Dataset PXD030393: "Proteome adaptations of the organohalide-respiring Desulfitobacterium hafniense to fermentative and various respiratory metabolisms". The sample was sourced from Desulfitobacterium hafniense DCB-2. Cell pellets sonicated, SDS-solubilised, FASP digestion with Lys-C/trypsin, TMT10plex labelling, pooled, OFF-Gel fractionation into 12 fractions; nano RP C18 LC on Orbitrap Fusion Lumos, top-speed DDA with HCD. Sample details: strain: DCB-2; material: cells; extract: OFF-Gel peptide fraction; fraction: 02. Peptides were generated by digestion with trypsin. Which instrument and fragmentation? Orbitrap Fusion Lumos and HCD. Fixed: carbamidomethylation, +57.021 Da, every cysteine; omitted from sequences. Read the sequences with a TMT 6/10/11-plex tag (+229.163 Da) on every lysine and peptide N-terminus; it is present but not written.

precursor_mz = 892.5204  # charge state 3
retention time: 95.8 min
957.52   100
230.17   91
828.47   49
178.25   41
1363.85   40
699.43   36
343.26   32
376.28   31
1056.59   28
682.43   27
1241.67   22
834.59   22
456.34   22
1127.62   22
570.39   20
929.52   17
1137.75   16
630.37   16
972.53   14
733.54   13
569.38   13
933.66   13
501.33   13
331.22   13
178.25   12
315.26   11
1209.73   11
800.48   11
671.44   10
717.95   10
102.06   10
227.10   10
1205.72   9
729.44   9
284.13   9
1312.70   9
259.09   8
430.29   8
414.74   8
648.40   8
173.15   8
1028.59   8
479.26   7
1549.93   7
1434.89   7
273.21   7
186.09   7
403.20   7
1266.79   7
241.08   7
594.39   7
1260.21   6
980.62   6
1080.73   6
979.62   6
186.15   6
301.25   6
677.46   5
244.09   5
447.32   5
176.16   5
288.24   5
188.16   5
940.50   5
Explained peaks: 376.28 is y1 +K | 733.54 is y2 +K | 834.59 is y3 +T | 933.66 is y4 +V | 1080.73 is y5 +F | 1137.75 is y6 +G | 569.38 is y6^2 | 1266.79 is y7 +E | 1363.85 is y8 +P | 682.43 is y8^2 | 1434.89 is y9 +A | 717.95 is y9^2 | 343.26 is b1 +L | 456.34 is b2 +L | 570.39 is b3 +N | 699.43 is b4 +E | 828.47 is b5 +E | 957.52 is b6 +E | 1056.59 is b7 +V | 1127.62 is b8 +A | 1241.67 is b9 +N | 1312.70 is b10 +A | 940.50 is b6-NH3 | 315.26 is a1 | 671.44 is a4 | 800.48 is a5 | 929.52 is a6 | 1028.59 is a7 | 186.09 is internal AN | 227.10 is internal PE | 241.08 is internal EE-H2O | 244.09 is internal NE | 259.09 is internal EE | 284.13 is internal PEG | 102.06 is imm. E | 230.17 is cleaved tag
Possible sequences:
1) LLNEEEVANAPEGFVTKK, probability 99%
Modified residues: only the fixed ones; Molecular formula: C112[13C]12H202N25[15N]3O36; Monoisotopic mass: 2674.5150 Da; Mass error: +9.1 ppm; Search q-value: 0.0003; Observed mass: 2674.539 Da